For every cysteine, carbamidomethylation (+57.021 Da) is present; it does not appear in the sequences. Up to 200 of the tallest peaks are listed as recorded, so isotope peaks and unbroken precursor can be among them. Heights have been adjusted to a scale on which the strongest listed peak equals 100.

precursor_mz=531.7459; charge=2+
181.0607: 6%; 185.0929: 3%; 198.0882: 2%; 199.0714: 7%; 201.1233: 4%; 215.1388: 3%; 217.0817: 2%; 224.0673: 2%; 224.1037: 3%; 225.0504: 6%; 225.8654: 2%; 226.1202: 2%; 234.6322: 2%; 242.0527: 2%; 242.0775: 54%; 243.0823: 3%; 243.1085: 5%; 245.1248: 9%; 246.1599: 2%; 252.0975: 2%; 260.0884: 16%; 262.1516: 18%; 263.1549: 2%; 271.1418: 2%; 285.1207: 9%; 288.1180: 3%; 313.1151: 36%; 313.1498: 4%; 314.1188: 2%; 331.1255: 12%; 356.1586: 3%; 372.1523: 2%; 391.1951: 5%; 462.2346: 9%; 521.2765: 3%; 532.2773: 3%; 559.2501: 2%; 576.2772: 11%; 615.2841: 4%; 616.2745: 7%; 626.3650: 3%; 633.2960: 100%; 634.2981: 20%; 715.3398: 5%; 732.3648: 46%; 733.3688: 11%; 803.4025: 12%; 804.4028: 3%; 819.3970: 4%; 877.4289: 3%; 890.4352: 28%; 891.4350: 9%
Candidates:
  (carb)-ESAQRDEGK (50%)
  (carb)-ESARQDEGK (25%)
The order of two neighbouring residues is in doubt.
Measured neutral mass: 1061.477 Da
Peak labels, assuming the first:
b2-H2O 242.0775
y6 732.3648
b3-H2O 313.1151
y8 890.4352
b2 260.0884
b3 331.1255
y7 803.4025
y6 isotope 733.3688
y8 isotope 891.4350
y6-NH3 715.3398
b5 615.2841
y7 isotope 804.4028
b2-H2O isotope 243.0823
b3-H2O isotope 314.1188

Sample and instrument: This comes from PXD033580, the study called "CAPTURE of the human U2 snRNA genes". Sample origin: Homo sapiens. Sample details: strain: HEK293 stably expressing dCas9BAP and BirA; material: crosslinked chromatin; treatment: no guide (dCas9 alone); extract: streptavidin pull-down of biotinylated dCas9 (CAPTURE). Peptides were produced with trypsin as the protease. The instrument in this experiment was Q Exactive; ions were fragmented by HCD.